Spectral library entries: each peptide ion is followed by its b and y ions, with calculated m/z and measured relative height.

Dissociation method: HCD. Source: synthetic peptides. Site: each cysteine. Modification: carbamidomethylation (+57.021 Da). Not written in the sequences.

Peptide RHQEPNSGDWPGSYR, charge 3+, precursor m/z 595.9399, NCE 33
picco 175.12: 8 [y1]
picco 211.62: 2 [b3++]
picco 276.14: 5 [b4++]
picco 290.15: 25 [y5++]
picco 294.17: 8 [b2]
picco 324.66: 8 [b5++]
picco 338.18: 2 [y2]
picco 381.69: 7 [b6++]
picco 383.19: 3 [y6++]
picco 422.23: 9 [b3]
picco 425.21: 8 [y3]
picco 453.71: 1 [b8++]
picco 482.24: 21 [y4]
picco 511.23: 16 [b9++]
picco 551.27: 34 [b4]
picco 579.29: 100 [y5]
picco 604.27: 3 [b10++]
picco 618.28: 4 [y11++]
picco 648.32: 2 [b5]
picco 652.79: 1 [b11++]
picco 762.36: 7 [b6]
picco 765.37: 19 [y6]
picco 880.39: 4 [y7]
picco 906.42: 3 [b8]
picco 937.42: 9 [y8]
picco 1021.44: 36 [b9]
picco 1024.45: 8 [y9]
picco 1138.49: 2 [y10]
picco 1207.52: 4 [b10]
picco 1235.54: 2 [y11]

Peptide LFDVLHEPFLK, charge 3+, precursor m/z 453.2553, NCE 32
picco 147.11: 57 [y1]
picco 204.14: 1 [y3++]
picco 252.66: 1 [y4++]
picco 260.20: 35 [y2]
picco 261.16: 14 [b2]
picco 376.19: 7 [b3]
picco 385.71: 56 [y6++]
picco 407.27: 10 [y3]
picco 442.26: 40 [y7++]
picco 475.26: 4 [b4]
picco 476.25: 1 [b8++]
picco 491.79: 19 [y8++]
picco 504.32: 100 [y4]
picco 549.30: 47 [y9++]
picco 622.84: 45 [y10++]
picco 633.36: 29 [y5]
picco 725.40: 1 [b6]
picco 770.42: 58 [y6]
picco 854.44: 2 [b7]
picco 883.50: 28 [y7]
picco 951.49: 5 [b8]
picco 982.57: 6 [y8]
picco 1097.60: 3 [y9]
picco 1098.56: 6 [b9]

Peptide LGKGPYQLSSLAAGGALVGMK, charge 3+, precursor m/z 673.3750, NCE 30
picco 147.11: 16 [y1]
picco 171.11: 6 [b2]
picco 278.15: 3 [y2]
picco 299.21: 5 [b3]
picco 335.17: 30 [y3]
picco 356.23: 3 [b4]
picco 372.71: 13 [b7++]
picco 402.23: 4 [y9++]
picco 429.25: 13 [b8++]
picco 434.24: 17 [y4]
picco 472.76: 8 [b9++]
picco 494.29: 2 [y11++]
picco 516.28: 8 [b10++]
picco 547.33: 10 [y5]
picco 572.82: 3 [b11++]
picco 581.32: 2 [y13++]
picco 608.34: 7 [b12++]
picco 616.35: 9 [b6]
picco 618.36: 6 [y6]
picco 643.86: 4 [b13++]
picco 675.39: 28 [y7]
picco 732.41: 100 [y8]
picco 744.40: 28 [b7]
picco 803.44: 91 [y9]
picco 857.49: 13 [b8]
picco 874.48: 73 [y10]
picco 944.52: 7 [b9]
picco 987.57: 11 [y11]
picco 1031.55: 15 [b10]
picco 1074.60: 11 [y12]
picco 1144.64: 5 [b11]
picco 1161.63: 8 [y13]
picco 1274.71: 3 [y14]

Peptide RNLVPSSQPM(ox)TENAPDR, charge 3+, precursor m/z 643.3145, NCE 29
picco 175.12: 5 [y1]
picco 242.16: 2 [b4++]
picco 290.15: 1 [y2]
picco 290.68: 4 [b5++]
picco 334.20: 3 [b6++]
picco 377.71: 1 [b7++]
picco 384.24: 5 [b3]
picco 387.20: 11 [y3]
picco 458.24: 5 [y4]
picco 475.21: 2 [y8++]
picco 483.30: 69 [b4]
picco 490.27: 1 [b9++]
picco 523.73: 100 [y9++]
picco 572.28: 13 [y5]
picco 667.39: 12 [b6]
picco 701.32: 8 [y6]
picco 723.32: 8 [y13++]
picco 754.42: 12 [b7]
picco 772.85: 1 [y14++]
picco 802.37: 25 [y7]
picco 882.48: 68 [b8]
picco 886.42: 1 [y16++]
picco 949.40: 7 [y8]
picco 1046.46: 43 [y9]
picco 1126.57: 1 [b10]
picco 1261.55: 1 [y11]
picco 1348.58: 1 [y12]

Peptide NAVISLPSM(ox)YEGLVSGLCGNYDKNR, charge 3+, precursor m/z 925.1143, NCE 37
picco 175.12: 32 [y1]
picco 186.09: 68 [b2]
picco 285.16: 100 [b3]
picco 289.16: 8 [y2]
picco 417.26: 47 [y3]
picco 695.35: 6 [y5]
picco 809.39: 6 [y6]
picco 866.41: 20 [y7]
picco 1026.44: 14 [y8]
picco 1196.55: 15 [y10]
picco 1283.58: 49 [y11]
picco 1382.65: 24 [y12]
picco 1552.75: 11 [y14]

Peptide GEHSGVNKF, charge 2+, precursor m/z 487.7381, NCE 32
picco 166.09: 42 [y1]
picco 187.07: 13 [b2]
picco 294.18: 42 [y2]
picco 324.13: 67 [b3]
picco 394.71: 58 [y7++]
picco 408.22: 23 [y3]
picco 411.16: 42 [b4]
picco 468.18: 40 [b5]
picco 564.31: 19 [y5]
picco 567.25: 100 [b6]
picco 651.35: 29 [y6]
picco 681.30: 48 [b7]
picco 788.40: 16 [y7]

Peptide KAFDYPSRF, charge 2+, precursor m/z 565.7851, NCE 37
picco 166.09: 1 [y1]
picco 200.14: 8 [b2]
picco 322.19: 2 [y2]
picco 347.21: 4 [b3]
picco 409.22: 2 [y3]
picco 462.23: 6 [b4]
picco 506.27: 33 [y4]
picco 625.30: 2 [b5]
picco 669.34: 100 [y5]
picco 784.36: 36 [y6]
picco 931.43: 46 [y7]
picco 1002.47: 51 [y8]

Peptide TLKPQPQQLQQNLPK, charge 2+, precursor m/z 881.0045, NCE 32
picco 147.11: 9 [y1]
picco 215.14: 9 [b2]
picco 244.17: 79 [y2]
picco 343.23: 6 [b3]
picco 357.25: 7 [y3]
picco 440.29: 4 [b4]
picco 471.29: 7 [y4]
picco 568.35: 17 [b5]
picco 597.34: 37 [y10++]
picco 599.35: 10 [y5]
picco 709.89: 40 [y12++]
picco 727.41: 12 [y6]
picco 773.94: 41 [y13++]
picco 793.46: 3 [b7]
picco 840.49: 10 [y7]
picco 968.55: 10 [y8]
picco 1162.66: 4 [b10]
picco 1193.66: 100 [y10]
picco 1321.72: 6 [y11]
picco 1404.76: 7 [b12]
picco 1418.78: 98 [y12]
picco 1517.84: 14 [b13]

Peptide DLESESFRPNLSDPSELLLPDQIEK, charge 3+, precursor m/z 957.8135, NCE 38
picco 147.11: 11 [y1]
picco 229.12: 51 [b2]
picco 276.16: 15 [y2]
picco 358.16: 19 [b3]
picco 389.24: 12 [y3]
picco 445.19: 3 [b4]
picco 517.30: 16 [y4]
picco 632.33: 8 [y5]
picco 729.38: 100 [y6]
picco 842.46: 39 [y7]
picco 955.55: 11 [y8]
picco 964.44: 13 [b8]
picco 1068.63: 3 [y9]
picco 1175.53: 3 [b10]
picco 1375.65: 8 [b12]
picco 1490.68: 22 [b13]

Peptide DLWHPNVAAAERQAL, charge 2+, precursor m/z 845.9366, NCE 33
picco 132.10: 17 [y1]
picco 203.14: 5 [y2]
picco 229.12: 36 [b2]
picco 331.20: 10 [y3]
picco 415.20: 35 [b3]
picco 487.30: 77 [y4]
picco 552.26: 64 [b4]
picco 570.31: 7 [y11++]
picco 616.34: 22 [y5]
picco 638.84: 20 [y12++]
picco 687.38: 39 [y6]
picco 758.42: 47 [y7]
picco 763.35: 7 [b6]
picco 829.45: 100 [y8]

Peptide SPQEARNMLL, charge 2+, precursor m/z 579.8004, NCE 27
picco 132.10: 24 [y1]
picco 185.09: 27 [b2]
picco 245.19: 34 [y2]
picco 313.15: 8 [b3]
picco 392.19: 25 [b7++]
picco 442.19: 9 [b4]
picco 457.71: 63 [b8++]
picco 487.76: 7 [y8++]
picco 513.23: 4 [b5]
picco 514.25: 53 [b9++]
picco 536.28: 80 [y9++]
picco 646.37: 11 [y5]
picco 669.33: 8 [b6]
picco 717.41: 36 [y6]
picco 783.37: 28 [b7]
picco 846.45: 64 [y7]
picco 914.41: 100 [b8]
picco 974.51: 73 [y8]
picco 1027.50: 33 [b9]

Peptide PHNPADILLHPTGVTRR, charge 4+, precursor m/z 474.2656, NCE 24
picco 175.12: 6 [y1]
picco 223.61: 2 [b4++]
picco 235.12: 86 [b2]
picco 259.13: 2 [b5++]
picco 308.51: 22 [y8+++]
picco 316.64: 11 [b6++]
picco 346.21: 8 [y9+++]
picco 349.16: 28 [b3]
picco 373.19: 10 [b7++]
picco 383.90: 10 [y10+++]
picco 393.73: 72 [y7++]
picco 421.59: 36 [y11+++]
picco 429.73: 11 [b8++]
picco 459.94: 2 [y12+++]
picco 462.26: 84 [y8++]
picco 483.62: 2 [y13+++]
picco 486.27: 2 [b9++]
picco 515.97: 100 [y14+++]
picco 518.80: 83 [y9++]
picco 553.98: 70 [y15+++]
picco 554.80: 14 [b10++]
picco 575.35: 51 [y10++]
picco 599.67: 21 [y16+++]
picco 603.32: 11 [b11++]
picco 631.89: 15 [y11++]
picco 632.28: 38 [b6]
picco 689.40: 51 [y12++]
picco 689.41: 51 [y6]
picco 724.92: 15 [y13++]
picco 745.36: 29 [b7]
picco 773.45: 8 [y14++]
picco 786.46: 3 [y7]
picco 858.45: 15 [b8]
picco 971.53: 11 [b9]

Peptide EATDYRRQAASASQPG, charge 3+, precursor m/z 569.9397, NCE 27
picco 173.09: 58 [y2]
picco 201.09: 1 [b2]
picco 301.15: 1 [y3]
picco 581.78: 1 [b10++]
picco 617.29: 1 [y7]
picco 625.30: 1 [b11++]
picco 660.82: 4 [b12++]
picco 703.84: 4 [y13++]
picco 704.33: 18 [b13++]
picco 754.37: 31 [y14++]
picco 768.36: 100 [b14++]

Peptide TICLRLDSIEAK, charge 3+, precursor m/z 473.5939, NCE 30
picco 147.11: 19 [y1]
picco 215.14: 11 [b2]
picco 218.15: 18 [y2]
picco 347.19: 2 [y3]
picco 460.28: 2 [y4]
picco 522.81: 13 [y9++]
picco 547.31: 2 [y5]
picco 602.82: 100 [y10++]
picco 636.83: 2 [b11++]
picco 659.36: 13 [y11++]
picco 959.50: 2 [b8]